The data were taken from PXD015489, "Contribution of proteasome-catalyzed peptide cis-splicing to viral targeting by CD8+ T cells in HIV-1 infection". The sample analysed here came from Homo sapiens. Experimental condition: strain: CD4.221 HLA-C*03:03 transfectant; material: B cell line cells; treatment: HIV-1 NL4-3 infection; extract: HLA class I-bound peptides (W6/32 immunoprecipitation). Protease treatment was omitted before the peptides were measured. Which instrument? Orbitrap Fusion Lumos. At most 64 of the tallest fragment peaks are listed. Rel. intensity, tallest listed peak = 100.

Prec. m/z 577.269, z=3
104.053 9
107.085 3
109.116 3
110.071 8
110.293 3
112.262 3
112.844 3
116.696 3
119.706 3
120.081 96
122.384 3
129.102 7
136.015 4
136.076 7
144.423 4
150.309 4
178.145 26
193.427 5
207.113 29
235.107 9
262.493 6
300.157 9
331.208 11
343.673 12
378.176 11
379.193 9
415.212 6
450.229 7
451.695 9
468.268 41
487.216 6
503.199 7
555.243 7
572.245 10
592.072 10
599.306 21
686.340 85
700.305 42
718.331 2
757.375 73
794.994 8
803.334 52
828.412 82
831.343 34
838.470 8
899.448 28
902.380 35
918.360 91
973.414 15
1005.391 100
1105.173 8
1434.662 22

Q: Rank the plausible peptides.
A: ASHFEQMAAASMHRVG, 99%

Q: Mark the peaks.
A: y3 at 331.208 | y4 at 468.268 | y5 at 599.306 | y5++ at 300.157 | y6 at 686.340 | y6++ at 343.673 | y7 at 757.375 | y7++ at 379.193 | y8 at 828.412 | y9 at 899.448 | y9++ at 450.229 | y13 at 1434.662 | b5 at 572.245 | b6 at 700.305 | b7 at 831.343 | b8 at 902.380 | b8++ at 451.695 | b9 at 973.414 | b9++ at 487.216 | M immonium at 104.053 | H immonium at 110.071 | F immonium at 120.081